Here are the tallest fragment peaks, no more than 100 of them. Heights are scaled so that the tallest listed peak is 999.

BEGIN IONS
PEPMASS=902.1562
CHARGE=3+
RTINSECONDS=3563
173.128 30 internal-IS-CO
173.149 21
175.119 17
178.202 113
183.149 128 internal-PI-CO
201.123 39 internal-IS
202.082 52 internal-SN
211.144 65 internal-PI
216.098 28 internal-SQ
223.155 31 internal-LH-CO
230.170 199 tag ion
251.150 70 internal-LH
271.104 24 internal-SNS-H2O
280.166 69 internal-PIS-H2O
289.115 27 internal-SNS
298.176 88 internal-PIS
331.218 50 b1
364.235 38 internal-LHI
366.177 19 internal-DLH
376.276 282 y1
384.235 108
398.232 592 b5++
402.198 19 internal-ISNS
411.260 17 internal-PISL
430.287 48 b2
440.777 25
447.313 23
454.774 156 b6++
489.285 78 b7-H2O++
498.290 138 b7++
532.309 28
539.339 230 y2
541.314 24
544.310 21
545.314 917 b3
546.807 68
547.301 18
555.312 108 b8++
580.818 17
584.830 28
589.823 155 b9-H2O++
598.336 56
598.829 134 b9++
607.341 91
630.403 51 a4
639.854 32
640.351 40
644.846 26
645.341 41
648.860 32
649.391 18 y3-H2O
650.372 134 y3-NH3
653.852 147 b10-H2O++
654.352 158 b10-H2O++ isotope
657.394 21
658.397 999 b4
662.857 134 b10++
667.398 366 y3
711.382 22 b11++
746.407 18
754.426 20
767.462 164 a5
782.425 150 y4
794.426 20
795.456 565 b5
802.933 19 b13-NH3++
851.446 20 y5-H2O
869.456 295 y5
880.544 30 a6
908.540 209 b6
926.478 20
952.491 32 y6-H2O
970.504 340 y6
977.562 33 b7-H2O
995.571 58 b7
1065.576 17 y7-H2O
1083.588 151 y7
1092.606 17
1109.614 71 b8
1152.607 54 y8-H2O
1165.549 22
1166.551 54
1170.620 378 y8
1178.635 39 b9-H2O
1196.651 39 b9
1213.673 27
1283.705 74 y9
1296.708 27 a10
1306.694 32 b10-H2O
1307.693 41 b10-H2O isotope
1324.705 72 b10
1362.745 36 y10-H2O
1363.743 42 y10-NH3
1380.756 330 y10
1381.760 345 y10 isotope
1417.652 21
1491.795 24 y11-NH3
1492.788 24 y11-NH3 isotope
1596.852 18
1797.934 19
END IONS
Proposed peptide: (tmt)-TVDLHISNSQPISLTSDQYK(tmt)
Certainty: very strong, 99%
PTMs: a TMT 6/10/11-plex tag on the N-terminus and a TMT 6/10/11-plex tag on K20
Formula: C113[13C]8H196N28[15N]2O39
Intensity explained: 90%
Backbone bonds with an ion: 19 of 19
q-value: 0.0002
Source protein: Interferon regulatory factor 3 (Irf3, P70671)
Order taken from the database: none

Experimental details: Derived from Mus musculus. Liver lysed in 8 M urea/TEAB, digested with LysC and trypsin, TMT 10-plex labelled, basic pH reverse-phase fractionation into 24 fractions, each run 2 h on Easy nLC 1200 with Orbitrap Fusion Lumos, HCD MS2. Sample conditions: run type: fraction series; material: liver; genotype: Hlcs floxed; time: 24 h fasted; tmt mix: eGFP-injected control and iCre-injected Hlcs liver knockout; fraction: 5. The protein sample was treated with trypsin for digestion. Spectra were recorded on Orbitrap Fusion Lumos using HCD fragmentation.